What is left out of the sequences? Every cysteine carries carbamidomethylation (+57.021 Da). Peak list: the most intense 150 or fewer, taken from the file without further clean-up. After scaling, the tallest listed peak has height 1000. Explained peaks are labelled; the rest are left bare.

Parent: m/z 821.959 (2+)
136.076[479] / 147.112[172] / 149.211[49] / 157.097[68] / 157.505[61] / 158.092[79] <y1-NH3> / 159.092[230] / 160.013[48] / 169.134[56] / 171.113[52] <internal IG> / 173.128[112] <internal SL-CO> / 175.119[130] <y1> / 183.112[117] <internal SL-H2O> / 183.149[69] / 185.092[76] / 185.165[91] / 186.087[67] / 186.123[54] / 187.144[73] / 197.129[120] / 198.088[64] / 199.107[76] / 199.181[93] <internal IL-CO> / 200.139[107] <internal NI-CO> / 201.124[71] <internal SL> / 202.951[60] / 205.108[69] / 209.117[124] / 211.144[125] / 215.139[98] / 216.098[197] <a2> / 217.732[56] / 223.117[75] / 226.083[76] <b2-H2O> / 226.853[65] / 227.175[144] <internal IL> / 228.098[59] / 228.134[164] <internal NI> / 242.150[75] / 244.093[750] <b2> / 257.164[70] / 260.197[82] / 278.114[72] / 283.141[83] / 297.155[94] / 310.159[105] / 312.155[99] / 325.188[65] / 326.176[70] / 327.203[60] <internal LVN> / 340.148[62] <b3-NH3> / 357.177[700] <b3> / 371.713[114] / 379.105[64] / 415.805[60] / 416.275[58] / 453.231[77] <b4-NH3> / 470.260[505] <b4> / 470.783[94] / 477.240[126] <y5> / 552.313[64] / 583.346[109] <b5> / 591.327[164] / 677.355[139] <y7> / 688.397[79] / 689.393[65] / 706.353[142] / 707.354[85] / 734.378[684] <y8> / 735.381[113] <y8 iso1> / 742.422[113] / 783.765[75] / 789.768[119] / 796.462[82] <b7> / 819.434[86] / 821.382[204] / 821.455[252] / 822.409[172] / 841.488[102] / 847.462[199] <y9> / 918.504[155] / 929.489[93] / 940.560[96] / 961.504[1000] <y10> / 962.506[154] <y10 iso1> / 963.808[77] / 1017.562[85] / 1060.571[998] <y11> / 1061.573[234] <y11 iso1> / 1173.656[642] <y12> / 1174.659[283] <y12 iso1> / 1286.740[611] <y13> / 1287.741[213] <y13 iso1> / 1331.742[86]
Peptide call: NEILLVNIGSLSTGGR
Conf.: 0.99
Molecular formula: C70H123N21O24 | Calculated monoisotopic mass: 1641.9050 Da | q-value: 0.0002 | Source protein: Eukaryotic translation initiation factor 2 subunit 3 (eIF2gamma, Q24208) | Position in protein: 400-415 | Precursor neutral mass: 1641.903 Da | Stretches of unproven order: N1-E2, S10-L11, S12-G15

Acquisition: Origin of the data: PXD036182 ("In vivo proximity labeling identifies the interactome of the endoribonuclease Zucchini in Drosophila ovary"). The sample comes from Drosophila melanogaster. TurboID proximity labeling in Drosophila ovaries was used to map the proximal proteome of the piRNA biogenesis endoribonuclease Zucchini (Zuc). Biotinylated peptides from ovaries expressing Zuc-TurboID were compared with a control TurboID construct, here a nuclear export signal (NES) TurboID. Ovaries lysed in SDS, acetone precipitated, urea denatured, reduced, alkylated, trypsin digested; biotinylated peptides enriched on streptavidin beads and eluted with acetonitrile/TFA; label-free LC-MS/MS on Orbitrap Eclipse. Sample conditions: material: ovary; extract: streptavidin-enriched biotinylated peptides. Proteolytic enzyme: trypsin. Setup: Orbitrap Eclipse, HCD.